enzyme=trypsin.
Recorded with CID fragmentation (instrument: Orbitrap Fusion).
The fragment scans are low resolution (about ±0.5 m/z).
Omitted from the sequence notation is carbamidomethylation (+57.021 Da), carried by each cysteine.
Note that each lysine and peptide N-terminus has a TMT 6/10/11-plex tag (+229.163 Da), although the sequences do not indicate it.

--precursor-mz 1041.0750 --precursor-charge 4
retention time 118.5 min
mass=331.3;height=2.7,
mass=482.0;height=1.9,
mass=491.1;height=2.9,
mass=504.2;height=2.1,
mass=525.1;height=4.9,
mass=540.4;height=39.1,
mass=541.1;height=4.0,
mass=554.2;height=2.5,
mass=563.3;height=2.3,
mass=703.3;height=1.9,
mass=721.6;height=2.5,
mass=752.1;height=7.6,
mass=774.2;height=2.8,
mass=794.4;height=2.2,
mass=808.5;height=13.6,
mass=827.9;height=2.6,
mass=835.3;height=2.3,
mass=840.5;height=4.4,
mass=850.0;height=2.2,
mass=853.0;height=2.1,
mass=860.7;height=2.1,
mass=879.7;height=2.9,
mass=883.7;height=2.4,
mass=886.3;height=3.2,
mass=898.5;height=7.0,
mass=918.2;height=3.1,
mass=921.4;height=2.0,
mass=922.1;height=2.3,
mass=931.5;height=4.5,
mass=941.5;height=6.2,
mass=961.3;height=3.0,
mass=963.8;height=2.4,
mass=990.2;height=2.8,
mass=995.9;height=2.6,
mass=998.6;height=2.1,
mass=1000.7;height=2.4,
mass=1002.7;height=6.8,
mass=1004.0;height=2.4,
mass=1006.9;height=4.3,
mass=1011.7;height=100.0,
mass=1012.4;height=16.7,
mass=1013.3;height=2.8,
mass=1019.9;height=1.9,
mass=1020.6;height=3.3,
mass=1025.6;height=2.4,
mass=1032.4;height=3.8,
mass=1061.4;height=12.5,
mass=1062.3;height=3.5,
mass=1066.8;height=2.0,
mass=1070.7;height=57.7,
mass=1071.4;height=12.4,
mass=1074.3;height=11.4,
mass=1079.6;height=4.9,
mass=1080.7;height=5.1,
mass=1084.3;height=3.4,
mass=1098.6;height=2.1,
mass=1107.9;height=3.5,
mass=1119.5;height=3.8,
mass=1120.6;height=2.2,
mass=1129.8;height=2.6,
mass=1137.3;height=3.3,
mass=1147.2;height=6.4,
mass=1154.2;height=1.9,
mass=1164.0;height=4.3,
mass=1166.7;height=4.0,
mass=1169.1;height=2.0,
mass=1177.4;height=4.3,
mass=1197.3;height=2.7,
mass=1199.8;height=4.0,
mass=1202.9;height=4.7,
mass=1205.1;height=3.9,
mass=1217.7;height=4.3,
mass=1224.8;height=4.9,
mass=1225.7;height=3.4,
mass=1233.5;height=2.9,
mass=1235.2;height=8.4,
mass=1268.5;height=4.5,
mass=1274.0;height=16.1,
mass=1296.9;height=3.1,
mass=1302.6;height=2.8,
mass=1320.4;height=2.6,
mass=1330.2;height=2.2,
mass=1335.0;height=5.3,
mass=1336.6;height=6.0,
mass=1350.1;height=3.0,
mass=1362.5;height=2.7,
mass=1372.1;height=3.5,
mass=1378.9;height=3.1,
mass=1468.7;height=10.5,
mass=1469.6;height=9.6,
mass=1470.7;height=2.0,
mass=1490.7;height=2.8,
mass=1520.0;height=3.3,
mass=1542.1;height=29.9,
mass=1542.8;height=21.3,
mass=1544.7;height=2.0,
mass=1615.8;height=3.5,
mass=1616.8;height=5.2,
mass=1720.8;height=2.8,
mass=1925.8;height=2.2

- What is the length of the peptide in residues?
  The peptide has 37 residues.

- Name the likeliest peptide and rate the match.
  ETPGRPPDPTGAPLPGPTGDPVKPTSLETPSAPLLSR, near certain

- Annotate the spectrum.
  a1 331.3
b8^2 540.4
b14^2 808.5
y8 840.5
y9 941.5
y17^2 1011.7
y10 or b20^2 1070.7
b28^3 1074.3
b8 1079.6
y23^2 1274.0
y25^2 1378.9
y14 1468.7
y14+i 1469.6
y29^2 1542.1
b14 1615.8